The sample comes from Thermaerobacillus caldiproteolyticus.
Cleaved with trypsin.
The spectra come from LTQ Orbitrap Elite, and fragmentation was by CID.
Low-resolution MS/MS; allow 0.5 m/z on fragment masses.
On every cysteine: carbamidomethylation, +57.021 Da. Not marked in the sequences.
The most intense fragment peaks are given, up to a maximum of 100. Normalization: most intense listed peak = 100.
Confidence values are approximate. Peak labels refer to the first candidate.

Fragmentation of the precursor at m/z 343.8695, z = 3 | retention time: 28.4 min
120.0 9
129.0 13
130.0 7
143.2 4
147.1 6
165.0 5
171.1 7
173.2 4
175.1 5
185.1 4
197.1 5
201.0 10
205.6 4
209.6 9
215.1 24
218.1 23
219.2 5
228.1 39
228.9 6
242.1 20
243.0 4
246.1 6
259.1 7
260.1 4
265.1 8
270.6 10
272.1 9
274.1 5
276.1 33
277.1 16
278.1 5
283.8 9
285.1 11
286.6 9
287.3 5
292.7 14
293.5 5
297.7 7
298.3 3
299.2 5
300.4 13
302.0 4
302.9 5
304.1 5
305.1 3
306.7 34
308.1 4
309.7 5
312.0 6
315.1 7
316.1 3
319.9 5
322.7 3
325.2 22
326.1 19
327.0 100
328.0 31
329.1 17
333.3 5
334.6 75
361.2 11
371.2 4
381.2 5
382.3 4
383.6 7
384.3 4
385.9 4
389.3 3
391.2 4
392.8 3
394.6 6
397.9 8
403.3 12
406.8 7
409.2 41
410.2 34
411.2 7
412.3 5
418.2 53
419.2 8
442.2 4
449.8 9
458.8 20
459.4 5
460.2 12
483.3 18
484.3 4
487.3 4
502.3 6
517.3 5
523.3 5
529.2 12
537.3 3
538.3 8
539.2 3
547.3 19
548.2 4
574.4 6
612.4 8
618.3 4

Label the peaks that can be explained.
147.1 [y1 +K] | 218.1 [y2 +A] | 418.2 [y4 +AE] | 209.6 [y4++] | 547.3 [y5 +E] | 618.3 [y6 +A] | 458.8 [y9++ +KGL] | 299.2 [b3 +LKG] | 483.3 [b5 +LA] | 612.4 [b6 +E] | 306.7 [b6++] | 242.1 [b2 or b5++] | 419.2 [y4 13C] | 484.3 [b5 13C] | 548.2 [y5 13C]

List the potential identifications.
LKGLAEAEAK
ID confidence: 0.99

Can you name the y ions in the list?
y1, y2, y4, y5, y6 and y9.

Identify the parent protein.
Flotillin (HNR31_003644, A0A7V9ZA20), residues 385 to 394.

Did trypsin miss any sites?
1 (after K2).

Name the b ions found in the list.
b3, b5 and b6.